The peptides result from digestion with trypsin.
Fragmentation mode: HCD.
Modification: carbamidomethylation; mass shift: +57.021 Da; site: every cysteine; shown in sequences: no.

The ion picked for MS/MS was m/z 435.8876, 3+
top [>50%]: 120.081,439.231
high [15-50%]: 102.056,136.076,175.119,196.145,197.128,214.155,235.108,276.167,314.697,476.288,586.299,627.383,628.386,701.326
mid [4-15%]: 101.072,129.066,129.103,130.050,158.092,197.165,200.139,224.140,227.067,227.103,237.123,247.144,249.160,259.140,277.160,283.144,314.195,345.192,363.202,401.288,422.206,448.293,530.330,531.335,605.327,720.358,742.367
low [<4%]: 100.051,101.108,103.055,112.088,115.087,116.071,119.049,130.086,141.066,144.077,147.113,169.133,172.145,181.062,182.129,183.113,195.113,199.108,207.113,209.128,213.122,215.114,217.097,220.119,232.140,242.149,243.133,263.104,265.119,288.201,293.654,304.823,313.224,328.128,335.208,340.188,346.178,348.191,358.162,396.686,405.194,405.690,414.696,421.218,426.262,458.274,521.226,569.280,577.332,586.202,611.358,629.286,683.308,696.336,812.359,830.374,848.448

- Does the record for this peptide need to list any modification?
  Nope.

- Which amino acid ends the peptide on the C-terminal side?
  Arginine [R].

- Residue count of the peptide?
  It has 10 residues.

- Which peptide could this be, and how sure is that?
  KAYLEDFYTR, probability 0.99

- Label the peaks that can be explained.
  120.081  Imm-F
439.231  y3
136.076  Imm-Y
276.167  y2
175.119  y1
102.056  Imm-E
476.288  b4
586.299  y4
701.326  y5
235.108  internal AY
363.202  b3
720.358  b6
259.140  y2-NH3
158.092  y1-NH3
605.327  b5
345.192  b3-H2O
448.293  a4
422.206  y3-NH3
200.139  b2
237.123  internal YT-CO
421.218  y3-H2O
812.359  y6-H2O
293.654  y4²⁺
265.119  internal YT
182.129  b2-H2O
348.191  internal AYL
346.178  b3-NH3
112.088  Imm-R-NH3
183.113  b2-NH3
172.145  a2
521.226  internal YLED
207.113  internal AY-CO
243.133  internal LE
830.374  y6
358.162  internal LED
458.274  b4-H2O
220.119  y3²⁺
577.332  a5
263.104  internal DF
335.208  a3
101.108  a1

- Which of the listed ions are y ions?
  y1, y2, y3, y4, y5 and y6.

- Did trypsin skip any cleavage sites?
  Uncut after K1; total 1.

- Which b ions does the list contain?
  b2, b3, b4, b5 and b6.